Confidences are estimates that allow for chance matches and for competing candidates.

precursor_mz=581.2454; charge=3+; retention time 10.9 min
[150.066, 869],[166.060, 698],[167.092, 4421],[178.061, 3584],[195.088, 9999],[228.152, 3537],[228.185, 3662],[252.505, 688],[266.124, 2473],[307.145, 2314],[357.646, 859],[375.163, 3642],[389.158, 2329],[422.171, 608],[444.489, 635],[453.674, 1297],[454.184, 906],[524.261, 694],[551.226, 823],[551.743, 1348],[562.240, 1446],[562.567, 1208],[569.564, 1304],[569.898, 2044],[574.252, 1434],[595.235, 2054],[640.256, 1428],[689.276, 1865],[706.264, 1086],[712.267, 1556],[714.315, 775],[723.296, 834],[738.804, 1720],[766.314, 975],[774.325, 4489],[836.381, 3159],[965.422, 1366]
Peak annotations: 307.145 = y2+ +C(+57.02)K, 595.235 = y4+ +C(+57.02)Q, 723.296 = y5+ +Q, 836.381 = y6+ +L, 965.422 = y7+ +E, 551.743 = y8++ +H, 689.276 = y10++ +C(+57.02)D, 738.804 = y11++ +V, 774.325 = y12++ +A, 562.240 = y13+++ +H, 195.088 = b2+ +GH, 266.124 = b3+ +A, 640.256 = b6+ +VC(+57.02)D, 389.158 = b7++ +H, 453.674 = b8++ +E, 574.252 = b10++ +LQ, 706.264 = y5-NH3+, 167.092 = a2+
Putative peptide: GHAVC(+57.02)DHELQC(+57.02)QC(+57.02)K
Certainty: confident
Alternatives: none
Mods: carbamidomethylation on C5, carbamidomethylation on C11 and carbamidomethylation on C13
Chemical formula: C68H108N24O24S3
Protein: ADAM metallopeptidase domain 28 (ADAM28, A0A3Q2HRW3)
Residues: 643-656

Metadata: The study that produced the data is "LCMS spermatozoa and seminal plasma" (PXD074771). The material is from Equus caballus. Experimental condition: material: seminal plasma. Cleaved with trypsin. Run on Q Exactive HF, fragmented with HCD.